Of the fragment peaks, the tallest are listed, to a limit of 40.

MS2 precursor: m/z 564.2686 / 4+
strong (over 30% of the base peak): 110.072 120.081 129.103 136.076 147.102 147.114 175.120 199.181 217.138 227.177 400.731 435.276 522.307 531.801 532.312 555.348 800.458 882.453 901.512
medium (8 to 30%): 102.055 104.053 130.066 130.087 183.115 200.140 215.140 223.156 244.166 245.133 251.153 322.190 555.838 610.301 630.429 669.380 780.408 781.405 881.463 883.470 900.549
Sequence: PGM(ox)PHLHAQEENNNFSIFR
Confidence: probable
Modifications: oxidation on M3 | Molecular formula: C98H144N30O30S | Theoretical neutral mass: 2253.0385 Da | Precursor mass error: +3.0 ppm | Bond coverage: 5 of 18 | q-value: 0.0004 | Observed mass: 2253.045 Da
What each peak is: 175.120 [y1] | 322.190 [y2] | 435.276 [y3] | 522.307 [y4] | 669.380 [y5] | 102.055 [immonium E] | 104.053 [immonium M] | 110.072 [immonium H] | 120.081 [immonium F]

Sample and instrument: Sample source (organism): Saccharomyces cerevisiae. Sample details: material: mitochondria; genotype: fmp40 deletion; method: Orbitrap Exploris 480, DDA positive mode. enzyme=trypsin. Fragmentation mode: HCD.